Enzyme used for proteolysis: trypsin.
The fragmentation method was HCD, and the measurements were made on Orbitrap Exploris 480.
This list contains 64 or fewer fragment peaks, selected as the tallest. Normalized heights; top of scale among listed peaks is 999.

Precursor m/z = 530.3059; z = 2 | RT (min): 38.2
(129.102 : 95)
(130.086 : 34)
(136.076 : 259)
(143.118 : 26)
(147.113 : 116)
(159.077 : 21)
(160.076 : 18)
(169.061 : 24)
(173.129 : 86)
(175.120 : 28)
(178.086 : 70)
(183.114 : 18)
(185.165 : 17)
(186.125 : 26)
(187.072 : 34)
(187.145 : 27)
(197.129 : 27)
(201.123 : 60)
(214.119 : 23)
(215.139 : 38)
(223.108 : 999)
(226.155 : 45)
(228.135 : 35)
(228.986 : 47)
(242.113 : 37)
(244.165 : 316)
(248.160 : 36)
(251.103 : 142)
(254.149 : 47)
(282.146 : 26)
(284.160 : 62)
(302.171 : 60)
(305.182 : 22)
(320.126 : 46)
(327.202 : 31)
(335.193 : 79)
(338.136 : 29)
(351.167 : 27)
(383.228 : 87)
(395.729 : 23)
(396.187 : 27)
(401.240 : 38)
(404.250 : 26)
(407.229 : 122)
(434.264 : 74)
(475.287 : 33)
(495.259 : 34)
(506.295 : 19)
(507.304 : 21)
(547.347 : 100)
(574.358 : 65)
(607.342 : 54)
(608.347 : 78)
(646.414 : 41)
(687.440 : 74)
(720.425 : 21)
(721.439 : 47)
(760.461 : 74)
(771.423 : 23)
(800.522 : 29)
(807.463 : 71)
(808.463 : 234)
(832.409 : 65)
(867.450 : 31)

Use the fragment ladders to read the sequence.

Precursor record: m/z 530.3059 | charge 2+ | neutral mass 1058.597 Da.

y ladder, starting at 19.018 for water plus a proton, read from the C-terminus:
y1 147.113: +128.095 = K
y2 248.160: +101.047 = T
y3 335.193: +87.033 = S
y4 434.264: +99.071 = V
y5 547.347: +113.083 = L/I
y6 646.414: +99.067 = V
y7 760.461: +114.047 = N
Gap from the last y ion to MH+: 299.14 = a gap (could be L/I + W, in either order)

So far the sequence reads {299.14}NVLVSTK, with masses in place of the unread parts. I and L are not distinguished.

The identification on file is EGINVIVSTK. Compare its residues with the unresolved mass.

EGI weighs 299.148, for the gap of 299.14.
Peptide mass: 1058.597 Da (calculated).

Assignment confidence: 99%
Labelled peaks:
| m/z | ion |
|---|---|
| 147.113 | y1 |
| 248.160 | y2 |
| 335.193 | y3 |
| 434.264 | y4 |
| 547.347 | y5 |
| 646.414 | y6 |
| 760.461 | y7 |
| 187.072 | b2 |
| 129.102 | y1-H2O |
| 130.086 | y1-NH3 |
| 169.061 | b2-H2O |
| 282.146 | b3-H2O |
| 396.187 | b4-H2O |
| 495.259 | b5-H2O |
| 608.347 | b6-H2O |
| 159.077 | a2 |
Probable co-eluting peptide: ASTLIVAVGTK/2 at m/z 530.32, with y3 305.182, y4 404.250, y5 475.287, y6 574.358, y7 687.440, y8 800.522